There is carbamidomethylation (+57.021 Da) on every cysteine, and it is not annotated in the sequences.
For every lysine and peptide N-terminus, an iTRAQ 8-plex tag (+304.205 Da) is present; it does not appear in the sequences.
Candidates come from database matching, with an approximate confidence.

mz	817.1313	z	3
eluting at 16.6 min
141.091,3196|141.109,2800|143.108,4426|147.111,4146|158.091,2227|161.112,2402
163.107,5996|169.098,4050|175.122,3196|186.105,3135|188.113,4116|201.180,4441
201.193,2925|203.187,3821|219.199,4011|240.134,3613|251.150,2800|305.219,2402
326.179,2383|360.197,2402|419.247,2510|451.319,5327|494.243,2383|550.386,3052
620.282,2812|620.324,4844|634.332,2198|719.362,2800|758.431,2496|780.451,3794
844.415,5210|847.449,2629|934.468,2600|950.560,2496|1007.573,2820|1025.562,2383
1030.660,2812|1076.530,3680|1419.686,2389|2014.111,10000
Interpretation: DAEVAGSAAAGSGAPAAVAAVK
Assignment confidence: highly likely
Could also be: none found
Chemical formula: C91[13C]14H177N29[15N]2O35; Mass error: +11.7 ppm; Matched intensity: 19%; Bonds covered: 6 of 21; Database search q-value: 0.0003; Organism: Arachis hypogaea; Precursor neutral mass: 2448.372 Da
Matched peaks: 451.319: y1+; 550.386: y2+; 1030.660: y8+; 758.431: y15++; 620.324: b3+; 847.449: b6+; 934.468: b7+; 1419.686: b14+

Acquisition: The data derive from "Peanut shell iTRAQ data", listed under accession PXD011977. The sample originates from Arachis hypogaea. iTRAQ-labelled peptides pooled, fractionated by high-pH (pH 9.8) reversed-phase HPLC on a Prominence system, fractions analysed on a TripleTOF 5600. The digesting enzyme was trypsin. The instrument was TripleTOF 5600.